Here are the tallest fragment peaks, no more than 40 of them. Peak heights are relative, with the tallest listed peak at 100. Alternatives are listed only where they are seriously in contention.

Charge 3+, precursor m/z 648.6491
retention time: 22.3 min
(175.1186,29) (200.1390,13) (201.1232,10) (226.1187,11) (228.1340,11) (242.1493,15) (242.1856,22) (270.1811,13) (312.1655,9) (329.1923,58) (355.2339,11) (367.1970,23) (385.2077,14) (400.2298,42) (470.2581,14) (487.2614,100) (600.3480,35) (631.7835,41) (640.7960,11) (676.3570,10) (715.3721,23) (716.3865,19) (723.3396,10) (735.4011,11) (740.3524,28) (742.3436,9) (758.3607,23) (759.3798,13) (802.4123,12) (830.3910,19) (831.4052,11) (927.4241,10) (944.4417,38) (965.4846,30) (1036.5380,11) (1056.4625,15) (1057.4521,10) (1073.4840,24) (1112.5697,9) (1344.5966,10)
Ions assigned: 175.1186 = y1, 329.1923 = y3, 400.2298 = y4, 487.2614 = y5, 600.3480 = y6, 715.3721 = y7, 830.3910 = y8, 944.4417 = y9, 1073.4840 = y10, 242.1493 = b2, 355.2339 = b3, 470.2581 = b4, 758.3607 = b7, 1344.5966 = b12, 312.1655 = y3-NH3, 1056.4625 = y10-NH3, 740.3524 = b7-H2O, 201.1232 = internal SL, 226.1187 = internal APG
Best candidate: (ac)-KALDSNSLENDDLSAPGR (secure, 99%)
PTMs: acetylation on the N-terminus
Order not shown by the fragments: K1-A2, S5-S7, P16-G17

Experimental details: Taxon: Homo sapiens. Recorded for this sample: run type: fraction series; strain: Jurkat; material: cell lysate; extract: ubiquitinated peptides (COFRADIC enrichment); method: Q Exactive. Proteins were digested with trypsin. Note that fragmentation was by HCD.